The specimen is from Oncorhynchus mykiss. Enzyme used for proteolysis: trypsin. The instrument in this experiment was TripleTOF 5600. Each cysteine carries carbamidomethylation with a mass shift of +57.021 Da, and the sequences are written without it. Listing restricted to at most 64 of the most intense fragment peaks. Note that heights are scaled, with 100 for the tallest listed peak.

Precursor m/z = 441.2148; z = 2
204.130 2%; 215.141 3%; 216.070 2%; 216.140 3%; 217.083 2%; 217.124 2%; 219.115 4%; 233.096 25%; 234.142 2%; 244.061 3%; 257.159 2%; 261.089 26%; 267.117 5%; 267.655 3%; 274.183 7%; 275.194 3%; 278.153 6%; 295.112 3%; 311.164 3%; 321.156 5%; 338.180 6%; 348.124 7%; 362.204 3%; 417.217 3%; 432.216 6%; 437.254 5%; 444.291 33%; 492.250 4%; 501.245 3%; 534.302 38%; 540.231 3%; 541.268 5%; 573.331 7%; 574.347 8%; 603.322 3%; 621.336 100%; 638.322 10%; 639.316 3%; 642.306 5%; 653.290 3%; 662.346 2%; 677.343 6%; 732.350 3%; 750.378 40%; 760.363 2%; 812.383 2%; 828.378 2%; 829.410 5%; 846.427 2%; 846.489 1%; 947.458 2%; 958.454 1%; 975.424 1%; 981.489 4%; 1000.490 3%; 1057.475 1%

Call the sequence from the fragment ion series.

The precursor has m/z 441.2148 and charge 2+, which gives a neutral mass of 880.415 Da.

y ladder as read from the C-terminus, with water plus a proton (19.018) as the base:
y2 338.180: +319.162 = a gap consistent with R + Y
y3 437.254: +99.074 = V
y4 534.302: +97.048 = P
y5 621.336: +87.034 = S
y6 750.378: +129.042 = E
Subtracting the last y ion from MH+: 131.04 = M

For the b series, read from the N-terminus and start from a proton (1.007):
b2 261.089: +260.082 = a gap consistent with E + M
b3 348.124: +87.035 = S

So far the sequence reads MESPV<gap 319.162>, with masses in place of the unread parts.

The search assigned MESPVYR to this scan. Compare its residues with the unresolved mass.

319.162 Da is YR, whose residues add up to 319.164.
Its calculated mass is 880.411 Da, and the precursor gives 880.415.

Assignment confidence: 99%
Matched peaks: y2 at 338.180 | y3 at 437.254 | y4 at 534.302 | y4^2 at 267.655 | y5 at 621.336 | y6 at 750.378 | b2 at 261.089 | b3 at 348.124 | y2-NH3 at 321.156 | y5-H2O at 603.322 | a2 at 233.096 | p-H2O^2 at 432.216 | int ES at 217.083